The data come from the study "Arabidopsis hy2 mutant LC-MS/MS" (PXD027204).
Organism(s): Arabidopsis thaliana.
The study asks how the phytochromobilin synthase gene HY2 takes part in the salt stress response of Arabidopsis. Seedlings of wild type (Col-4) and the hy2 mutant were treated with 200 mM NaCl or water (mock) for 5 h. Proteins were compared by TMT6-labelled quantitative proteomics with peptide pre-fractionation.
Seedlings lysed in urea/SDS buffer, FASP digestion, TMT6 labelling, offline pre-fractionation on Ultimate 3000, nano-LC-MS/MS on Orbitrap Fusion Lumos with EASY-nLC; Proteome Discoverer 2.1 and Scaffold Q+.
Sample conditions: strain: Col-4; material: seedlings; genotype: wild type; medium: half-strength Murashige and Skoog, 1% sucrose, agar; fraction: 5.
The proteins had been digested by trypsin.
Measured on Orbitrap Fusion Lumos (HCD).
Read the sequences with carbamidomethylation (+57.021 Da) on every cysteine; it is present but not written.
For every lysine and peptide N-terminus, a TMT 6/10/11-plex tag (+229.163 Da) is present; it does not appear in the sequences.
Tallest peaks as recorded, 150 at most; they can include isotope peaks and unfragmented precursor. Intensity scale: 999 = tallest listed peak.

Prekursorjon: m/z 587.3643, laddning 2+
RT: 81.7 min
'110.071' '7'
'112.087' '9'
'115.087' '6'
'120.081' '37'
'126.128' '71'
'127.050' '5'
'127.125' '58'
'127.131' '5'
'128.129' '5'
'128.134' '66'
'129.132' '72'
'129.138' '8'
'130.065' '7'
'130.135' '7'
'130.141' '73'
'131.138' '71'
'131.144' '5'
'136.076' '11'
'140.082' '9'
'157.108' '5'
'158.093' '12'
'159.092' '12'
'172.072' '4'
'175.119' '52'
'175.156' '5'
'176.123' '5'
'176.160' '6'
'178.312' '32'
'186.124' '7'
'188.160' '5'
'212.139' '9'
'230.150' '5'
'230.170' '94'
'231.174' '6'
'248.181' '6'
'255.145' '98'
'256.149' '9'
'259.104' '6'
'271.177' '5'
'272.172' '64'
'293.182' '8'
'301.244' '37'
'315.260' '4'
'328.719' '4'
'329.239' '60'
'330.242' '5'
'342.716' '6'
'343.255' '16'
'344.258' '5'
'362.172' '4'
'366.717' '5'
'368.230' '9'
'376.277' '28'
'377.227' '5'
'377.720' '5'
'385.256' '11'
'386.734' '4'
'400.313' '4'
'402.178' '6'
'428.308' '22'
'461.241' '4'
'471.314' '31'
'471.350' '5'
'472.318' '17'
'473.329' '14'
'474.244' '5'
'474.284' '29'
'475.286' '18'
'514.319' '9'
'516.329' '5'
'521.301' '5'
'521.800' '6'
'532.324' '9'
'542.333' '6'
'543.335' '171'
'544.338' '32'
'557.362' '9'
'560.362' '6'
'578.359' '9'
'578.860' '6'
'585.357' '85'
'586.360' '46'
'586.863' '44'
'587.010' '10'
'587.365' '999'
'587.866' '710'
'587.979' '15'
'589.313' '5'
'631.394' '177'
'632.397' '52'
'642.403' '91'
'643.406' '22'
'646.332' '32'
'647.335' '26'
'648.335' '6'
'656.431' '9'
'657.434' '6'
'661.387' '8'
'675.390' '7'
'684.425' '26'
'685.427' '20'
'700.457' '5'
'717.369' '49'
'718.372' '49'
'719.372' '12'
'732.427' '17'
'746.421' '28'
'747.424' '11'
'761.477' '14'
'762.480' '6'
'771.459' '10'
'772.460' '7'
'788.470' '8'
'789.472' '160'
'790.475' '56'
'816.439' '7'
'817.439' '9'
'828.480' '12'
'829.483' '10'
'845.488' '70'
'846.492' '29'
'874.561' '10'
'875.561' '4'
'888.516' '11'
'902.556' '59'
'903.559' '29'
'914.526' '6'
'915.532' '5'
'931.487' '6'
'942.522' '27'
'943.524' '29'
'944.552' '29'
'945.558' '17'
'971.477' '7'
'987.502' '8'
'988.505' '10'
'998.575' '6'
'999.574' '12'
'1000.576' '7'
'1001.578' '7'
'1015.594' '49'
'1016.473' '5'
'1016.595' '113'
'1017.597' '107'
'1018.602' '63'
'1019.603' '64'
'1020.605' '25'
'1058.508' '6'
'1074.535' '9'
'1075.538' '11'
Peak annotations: 175.119 = y_1, 272.172 = y_2, 385.256 = y_3, 532.324 = y_4, 631.394 = y_5, 746.421 = y_6, 845.488 = y_7, 329.239 = b_1, 428.308 = b_2, 543.335 = b_3, 642.403 = b_4, 789.472 = b_5, 902.556 = b_6, 157.108 = y_1-H2O, 158.093 = y_1-NH3, 255.145 = y_2-NH3, 368.230 = y_3-NH3, 771.459 = b_5-H2O, 301.244 = a_1, 400.313 = a_2, 761.477 = a_5, 874.561 = a_6, 578.359 = precursor-H2O++, 587.365 = precursor++, 362.172 = int DVF, 461.241 = int VDVF, 112.087 = immonium R-NH3, 120.081 = immonium F, 230.170 = cleaved tag, 126.128 = reporter, 127.125 = reporter, 127.131 = reporter, 128.129 = reporter, 128.134 = reporter, 129.132 = reporter, 129.138 = reporter, 130.135 = reporter, 130.141 = reporter, 131.138 = reporter, 131.144 = reporter, 176.123 = y_1 isotope, 231.174 = cleaved tag isotope, 256.149 = y_2-NH3 isotope, 330.242 = b_1 isotope, 544.338 = b_3 isotope, 578.860 = precursor-H2O++ isotope, 587.866 = precursor++ isotope, 632.397 = y_5 isotope, 643.406 = b_4 isotope, 747.424 = y_6 isotope, 762.480 = a_5 isotope, 772.460 = b_5-H2O isotope, 790.475 = b_5 isotope, 846.492 = y_7 isotope, 875.561 = a_6 isotope, 903.559 = b_6 isotope
Peptide: VVDVFIPR (99%)
Modified residues: only the fixed ones; Molecular formula: C53[13C]4H93N12[15N]O13; Error: +1.7 ppm; Bond coverage: 7 of 7; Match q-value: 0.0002; Precursor neutral mass: 1172.714 Da